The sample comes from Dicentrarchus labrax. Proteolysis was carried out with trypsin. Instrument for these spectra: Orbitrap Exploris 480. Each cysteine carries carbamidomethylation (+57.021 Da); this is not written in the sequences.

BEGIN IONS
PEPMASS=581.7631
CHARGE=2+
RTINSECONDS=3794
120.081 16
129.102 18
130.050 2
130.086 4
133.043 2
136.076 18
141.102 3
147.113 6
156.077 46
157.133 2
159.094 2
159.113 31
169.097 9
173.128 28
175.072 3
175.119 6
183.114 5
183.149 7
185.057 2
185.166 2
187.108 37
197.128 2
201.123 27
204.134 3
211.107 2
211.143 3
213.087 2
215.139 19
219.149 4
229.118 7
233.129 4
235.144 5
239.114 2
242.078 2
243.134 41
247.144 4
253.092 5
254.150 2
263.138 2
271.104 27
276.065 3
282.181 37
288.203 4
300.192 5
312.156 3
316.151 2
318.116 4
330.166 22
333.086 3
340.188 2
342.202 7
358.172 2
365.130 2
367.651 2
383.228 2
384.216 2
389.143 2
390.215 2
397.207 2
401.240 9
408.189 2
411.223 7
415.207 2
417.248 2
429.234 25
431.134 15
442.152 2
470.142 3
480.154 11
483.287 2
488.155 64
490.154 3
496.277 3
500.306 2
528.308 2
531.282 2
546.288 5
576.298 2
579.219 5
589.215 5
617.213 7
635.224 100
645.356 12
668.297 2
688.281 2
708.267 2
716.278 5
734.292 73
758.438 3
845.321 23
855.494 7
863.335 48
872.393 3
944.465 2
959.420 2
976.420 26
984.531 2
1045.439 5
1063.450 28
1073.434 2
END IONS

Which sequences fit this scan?
VSLEVFGCDH
Confidence: 99%
Alternative assignments: -

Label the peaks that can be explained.
120.081 imm(F), 133.043 imm(C(cam)), 156.077 y1+, 159.113 a2+, 169.097 b2-H2O+, 173.128 internal SL-CO, 183.114 internal SL-H2O, 187.108 b2+, 201.123 internal SL, 211.107 internal EV-H2O, 215.139 internal LE-CO, 219.149 internal VF-CO, 229.118 internal EV, 243.134 internal LE, 247.144 internal VF, 253.092 y2-H2O+, 271.104 y2+, 276.065 internal CD, 282.181 b3-H2O+, 300.192 b3+, 312.156 internal SLE-H2O, 318.116 y5++, 330.166 internal SLE, 333.086 internal GCD, 342.202 internal LEV, 365.130 internal FGC, 367.651 y6++, 401.240 a4+, 411.223 b4-H2O+, 429.234 b4+, 431.134 y3+, 470.142 y4-H2O+, 480.154 internal FGCD, 488.155 y4+, 617.213 y5-H2O+, 635.224 y5+, 716.278 y6-H2O+, 734.292 y6+, 845.321 y7-H2O+, 863.335 y7+, 976.420 y8+, 1045.439 y9-H2O+, 1063.450 y9+

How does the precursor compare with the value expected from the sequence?
The calculated m/z equals 581.7635; accordingly, the error equals -0.7 ppm.

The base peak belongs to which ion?
m/z 635.224 is assigned as y5+, that is, the last 5 residues (FGCDH), charge 1+.